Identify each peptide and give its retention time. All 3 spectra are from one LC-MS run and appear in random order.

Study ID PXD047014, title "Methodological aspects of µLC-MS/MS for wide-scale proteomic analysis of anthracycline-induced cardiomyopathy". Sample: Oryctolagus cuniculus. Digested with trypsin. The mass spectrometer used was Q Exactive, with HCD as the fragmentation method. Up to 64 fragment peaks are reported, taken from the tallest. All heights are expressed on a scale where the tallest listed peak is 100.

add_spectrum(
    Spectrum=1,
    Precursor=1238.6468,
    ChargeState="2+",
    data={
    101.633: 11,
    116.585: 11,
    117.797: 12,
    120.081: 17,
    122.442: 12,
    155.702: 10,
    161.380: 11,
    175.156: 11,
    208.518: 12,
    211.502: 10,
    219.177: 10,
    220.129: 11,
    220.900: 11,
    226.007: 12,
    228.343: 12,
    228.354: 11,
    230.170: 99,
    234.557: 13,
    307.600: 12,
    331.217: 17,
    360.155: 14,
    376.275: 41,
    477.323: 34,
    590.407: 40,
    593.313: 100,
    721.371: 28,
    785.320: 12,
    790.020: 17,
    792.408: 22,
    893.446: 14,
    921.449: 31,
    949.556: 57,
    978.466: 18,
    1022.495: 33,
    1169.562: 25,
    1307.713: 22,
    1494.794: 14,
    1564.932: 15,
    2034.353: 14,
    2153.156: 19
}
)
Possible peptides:
1) (tmt)-TFDQAETFPFNPFDLTK(tmt) (0.99)
Peak labels: y1 at 376.275, y2 at 477.323, y3 at 590.407, y6 at 949.556, y9 at 1307.713, b1 at 331.217, b3 at 593.313, b4 at 721.371, b5 at 792.408, b6 at 921.449, b7 at 1022.495, b8 at 1169.562, internal PFD at 360.155, immonium F at 120.081, tag ion at 230.170
Elution time: 86.6 minutes

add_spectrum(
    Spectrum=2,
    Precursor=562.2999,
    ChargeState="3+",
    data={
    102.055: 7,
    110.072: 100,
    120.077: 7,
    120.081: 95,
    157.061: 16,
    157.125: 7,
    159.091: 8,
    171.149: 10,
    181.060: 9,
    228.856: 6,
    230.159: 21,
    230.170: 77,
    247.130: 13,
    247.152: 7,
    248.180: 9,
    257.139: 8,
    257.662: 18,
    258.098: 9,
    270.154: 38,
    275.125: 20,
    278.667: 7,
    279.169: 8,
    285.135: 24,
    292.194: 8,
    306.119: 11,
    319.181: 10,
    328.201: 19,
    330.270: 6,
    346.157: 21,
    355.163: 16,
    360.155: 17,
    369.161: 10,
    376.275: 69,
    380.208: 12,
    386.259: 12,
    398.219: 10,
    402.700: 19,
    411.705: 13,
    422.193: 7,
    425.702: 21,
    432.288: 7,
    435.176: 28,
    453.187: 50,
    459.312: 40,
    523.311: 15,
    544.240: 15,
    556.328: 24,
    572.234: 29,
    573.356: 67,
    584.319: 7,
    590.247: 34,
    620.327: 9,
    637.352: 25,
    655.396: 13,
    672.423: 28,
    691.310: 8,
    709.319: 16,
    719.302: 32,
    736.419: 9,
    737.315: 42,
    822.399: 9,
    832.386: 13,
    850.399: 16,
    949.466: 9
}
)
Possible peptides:
1) EWHHFLVVNM(ox)K(tmt) (0.99)
Peak labels: y1 at 376.275, y2 at 523.311, y3 at 637.352, y3++ at 319.181, y4 at 736.419, b3 at 453.187, b4 at 590.247, b5 at 737.315, b5++ at 369.161, b6 at 850.399, b6++ at 425.702, b7 at 949.466, y2-CH4SO at 459.312, y3-CH4SO at 573.356, y3-NH3 at 620.327, y4-CH4SO at 672.423, b3-H2O at 435.176, b4-H2O at 572.234, b5-H2O at 719.302, b5-H2O++ at 360.155, b6-H2O at 832.386, a1 at 102.055, a5 at 709.319, a6 at 822.399, internal HH-CO at 247.130, internal HF-CO at 257.139, internal HH at 275.125, internal HF at 285.135, internal HFL at 398.219, internal HHF at 422.193, immonium H at 110.072, immonium F at 120.081, immonium W at 159.091, tag ion at 230.170
Elution time: 50.1 minutes

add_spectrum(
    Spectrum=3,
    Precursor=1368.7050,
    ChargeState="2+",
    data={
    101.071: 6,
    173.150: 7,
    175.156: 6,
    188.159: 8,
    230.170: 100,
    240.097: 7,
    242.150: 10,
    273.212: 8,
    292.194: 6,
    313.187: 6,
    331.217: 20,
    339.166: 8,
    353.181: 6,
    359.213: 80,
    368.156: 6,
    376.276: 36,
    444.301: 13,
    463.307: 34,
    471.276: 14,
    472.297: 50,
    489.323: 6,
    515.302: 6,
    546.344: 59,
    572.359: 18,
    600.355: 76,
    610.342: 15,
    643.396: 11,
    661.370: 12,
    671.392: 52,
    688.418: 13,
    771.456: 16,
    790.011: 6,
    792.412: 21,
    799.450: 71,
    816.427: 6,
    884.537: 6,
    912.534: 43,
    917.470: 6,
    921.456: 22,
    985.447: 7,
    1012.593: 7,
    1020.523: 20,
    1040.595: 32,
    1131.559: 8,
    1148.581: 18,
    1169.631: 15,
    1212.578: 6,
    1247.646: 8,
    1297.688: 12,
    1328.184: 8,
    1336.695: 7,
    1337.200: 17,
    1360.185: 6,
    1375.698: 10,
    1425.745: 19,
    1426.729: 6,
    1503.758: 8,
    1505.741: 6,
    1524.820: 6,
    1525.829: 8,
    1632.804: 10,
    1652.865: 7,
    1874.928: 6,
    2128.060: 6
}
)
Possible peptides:
1) (tmt)-ELQAQLQEQQVQVEMDM(ox)SK(tmt) (0.98)
Peak labels: y1 at 376.276, y2 at 463.307, y3 at 610.342, y6 at 985.447, y8 at 1212.578, b1 at 359.213, b2 at 472.297, b3 at 600.355, b4 at 671.392, b5 at 799.450, b6 at 912.534, b7 at 1040.595, b8 at 1169.631, b9 at 1297.688, b10 at 1425.745, b11 at 1524.820, b12 at 1652.865, y3-CH4SO at 546.344, y4-CH4SO at 661.370, y5-CH4SO at 792.412, y6-CH4SO at 921.456, y7-CH4SO at 1020.523, y8-CH4SO at 1148.581, y9-CH4SO at 1247.646, y10-CH4SO at 1375.698, y11-CH4SO at 1503.758, y12-CH4SO at 1632.804, a1 at 331.217, a2 at 444.301, a3 at 572.359, a4 at 643.396, a5 at 771.456, a6 at 884.537, a7 at 1012.593, precursor-CH4SO++ at 1336.695, precursor-NH3++ at 1360.185, internal LQ at 242.150, internal LQA at 313.187, immonium Q at 101.071, tag ion at 230.170, precursor-CH4SO++ M+1 at 1337.200, b11 M+1 at 1525.829
Elution time: 63.4 minutes